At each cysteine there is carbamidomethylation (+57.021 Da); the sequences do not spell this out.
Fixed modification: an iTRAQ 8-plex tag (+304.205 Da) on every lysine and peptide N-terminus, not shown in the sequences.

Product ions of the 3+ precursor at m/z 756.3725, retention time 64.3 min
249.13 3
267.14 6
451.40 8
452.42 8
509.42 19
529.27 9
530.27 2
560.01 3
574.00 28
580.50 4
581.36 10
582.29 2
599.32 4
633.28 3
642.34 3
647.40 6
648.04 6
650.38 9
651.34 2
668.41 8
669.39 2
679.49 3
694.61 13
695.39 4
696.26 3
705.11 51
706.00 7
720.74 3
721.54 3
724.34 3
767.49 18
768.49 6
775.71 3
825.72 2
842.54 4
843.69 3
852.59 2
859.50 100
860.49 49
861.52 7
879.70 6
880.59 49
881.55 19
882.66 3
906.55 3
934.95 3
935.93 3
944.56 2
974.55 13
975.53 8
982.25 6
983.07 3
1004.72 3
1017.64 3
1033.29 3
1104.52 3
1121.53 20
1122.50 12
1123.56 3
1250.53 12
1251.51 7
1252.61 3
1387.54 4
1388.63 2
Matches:
1. FESVIHEFDPYFNYR, probability 99%
Precursor error: -2.0 ppm; Explained intensity: 77%; Neutral mass: 2266.096 Da; Order not fixed by the main ion series: F1-E2, P10-Y11, F12-R15
Labelled peaks:
b6^2+	509.42
b7^2+	574.00
b2	581.36
y4	599.32
b8^2+	647.40
b3-H2O	650.38
b3-H2O isotope	651.34
b3	668.41
b3 isotope	669.39
y10^2+	694.61
b9^2+	705.11
b4	767.49
b4 isotope	768.49
y6-NH3	842.54
y6-NH3 isotope	843.69
a5	852.59
y6	859.50
y6 isotope	860.49
b5	880.59
b5 isotope	881.55
y7	974.55
y7 isotope	975.53
b6	1017.64
y8-NH3	1104.52
y8	1121.53
y8 isotope	1122.50
y9	1250.53
y9 isotope	1251.51

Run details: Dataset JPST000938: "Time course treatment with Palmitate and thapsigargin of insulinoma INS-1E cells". The sample material stems from Rattus rattus. The sample: material: INS-1E insulinoma cells; strain: INS-1E. The peptides result from digestion with trypsin. How were the spectra acquired? On LTQ Orbitrap Velos, using CID. Expect fragment mass errors of up to 0.5 m/z.